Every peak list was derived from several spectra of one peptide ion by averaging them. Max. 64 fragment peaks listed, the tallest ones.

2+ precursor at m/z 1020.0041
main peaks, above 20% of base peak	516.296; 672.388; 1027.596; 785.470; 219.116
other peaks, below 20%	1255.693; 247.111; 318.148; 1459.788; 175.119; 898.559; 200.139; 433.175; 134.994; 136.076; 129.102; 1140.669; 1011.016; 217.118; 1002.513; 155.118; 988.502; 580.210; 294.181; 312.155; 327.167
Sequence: M(ox)VADM(ox)GFDIEIIGVPIMR
Conf.: 0.99
Close rivals: none
Intensity explained: 73%
Bond coverage: 11 of 17
Peaks accounted for:
516.30	y4
672.39	y6
1027.60	y9
785.47	y7
219.12	a2
247.11	b2
318.15	b3
1459.79	y13
175.12	y1
898.56	y8
433.18	b4
1140.67	y10
580.21	b5

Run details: Biological source: Escherichia coli. The data were collected using HCD fragmentation.